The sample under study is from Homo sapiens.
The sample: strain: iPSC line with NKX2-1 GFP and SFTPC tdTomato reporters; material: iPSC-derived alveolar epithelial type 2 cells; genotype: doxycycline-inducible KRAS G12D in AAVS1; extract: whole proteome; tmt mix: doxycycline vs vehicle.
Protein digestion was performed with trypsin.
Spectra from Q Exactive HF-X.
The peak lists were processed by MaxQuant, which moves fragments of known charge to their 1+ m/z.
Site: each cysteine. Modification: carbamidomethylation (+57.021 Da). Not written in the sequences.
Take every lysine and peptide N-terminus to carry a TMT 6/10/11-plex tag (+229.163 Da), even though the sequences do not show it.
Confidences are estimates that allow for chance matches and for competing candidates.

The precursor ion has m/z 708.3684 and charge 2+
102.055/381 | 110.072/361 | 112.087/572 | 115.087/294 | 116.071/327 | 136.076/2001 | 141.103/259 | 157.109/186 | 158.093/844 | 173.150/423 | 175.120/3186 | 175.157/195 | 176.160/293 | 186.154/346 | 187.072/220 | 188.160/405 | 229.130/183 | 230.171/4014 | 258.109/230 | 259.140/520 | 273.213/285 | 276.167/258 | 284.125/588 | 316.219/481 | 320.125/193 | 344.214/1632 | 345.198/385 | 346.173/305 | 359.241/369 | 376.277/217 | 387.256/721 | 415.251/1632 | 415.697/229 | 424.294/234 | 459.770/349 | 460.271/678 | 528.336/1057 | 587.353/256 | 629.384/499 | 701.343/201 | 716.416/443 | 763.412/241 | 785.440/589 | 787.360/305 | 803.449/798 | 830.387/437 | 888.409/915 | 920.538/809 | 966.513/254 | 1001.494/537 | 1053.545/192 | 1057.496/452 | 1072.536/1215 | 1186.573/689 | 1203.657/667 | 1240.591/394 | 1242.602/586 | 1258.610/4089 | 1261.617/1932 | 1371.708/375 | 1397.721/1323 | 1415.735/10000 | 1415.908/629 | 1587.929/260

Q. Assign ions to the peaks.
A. 175.120 -> y1 +R; 276.167 -> y2 +T; 787.360 -> y7; 888.409 -> y8 +T; 1001.494 -> y9 +I; 1072.536 -> y10 +A; 344.214 -> b1 +N; 415.251 -> b2 +A; 528.336 -> b3 +I; 629.384 -> b4 +T; 716.416 -> b5 +S; 803.449 -> b6 +S; 966.513 -> b7 +Y; 1053.545 -> b8 +S; 157.109 -> y1-H2O; 158.093 -> y1-NH3; 259.140 -> y2-NH3; 346.173 -> y3-NH3; 785.440 -> b6-H2O; 316.219 -> a1; 387.256 -> a2; 1415.735 -> p; 112.087 -> immonium R-NH3; 136.076 -> immonium Y; 230.171 -> intact tag

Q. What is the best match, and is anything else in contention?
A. NAITSSYSSTR 99%